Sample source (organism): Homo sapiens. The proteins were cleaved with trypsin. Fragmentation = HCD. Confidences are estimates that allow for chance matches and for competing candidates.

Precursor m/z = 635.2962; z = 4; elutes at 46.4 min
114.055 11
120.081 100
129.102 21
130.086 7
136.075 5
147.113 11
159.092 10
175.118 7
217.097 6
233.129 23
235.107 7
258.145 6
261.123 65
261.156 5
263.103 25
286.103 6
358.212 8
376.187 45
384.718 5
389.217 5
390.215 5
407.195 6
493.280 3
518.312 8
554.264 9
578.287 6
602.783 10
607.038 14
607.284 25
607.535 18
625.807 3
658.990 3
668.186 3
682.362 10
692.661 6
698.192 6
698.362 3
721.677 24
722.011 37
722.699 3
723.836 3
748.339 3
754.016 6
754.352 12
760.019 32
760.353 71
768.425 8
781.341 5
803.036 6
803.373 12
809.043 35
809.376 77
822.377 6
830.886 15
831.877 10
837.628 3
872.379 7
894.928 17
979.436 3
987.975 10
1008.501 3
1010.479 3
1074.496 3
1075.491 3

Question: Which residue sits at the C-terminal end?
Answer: Residue: lysine (K).

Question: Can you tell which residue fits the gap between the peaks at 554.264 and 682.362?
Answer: Gap 128.098: lysine (K), residue mass 128.095.

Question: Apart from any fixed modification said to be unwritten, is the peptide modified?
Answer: Yes, the peptide is modified: acetylation on the N-terminus.

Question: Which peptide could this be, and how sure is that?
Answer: (ac)-AFDSTWKVDRSENYDKFMEK, probability 0.99

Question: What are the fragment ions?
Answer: 114.055 (b1), 120.081 (imm F), 129.102 (y1-18), 130.086 (y1-17), 136.075 (imm Y), 147.113 (y1), 159.092 (imm W), 233.129 (a2), 235.107 (int FD-28), 258.145 (y2-18), 261.123 (b2), 263.103 (int FD), 407.195 (y3), 554.264 (y4), 607.038 (y19^4), 607.284 (y19^4 13C), 607.535 (y19^4 13C2), 658.990 (y15^3), 682.362 (y5), 692.661 (y16^3), 721.677 (y17^3), 722.011 (y17^3 13C), 723.836 (y11^2), 760.019 (y18^3), 760.353 (y18^3 13C), 781.341 (y12^2), 809.043 (y19^3), 809.376 (y19^3 13C), 822.377 (y13-17^2), 830.886 (y13^2), 894.928 (y14^2), 987.975 (y15^2), 1074.496 (y8), 1075.491 (y8 13C)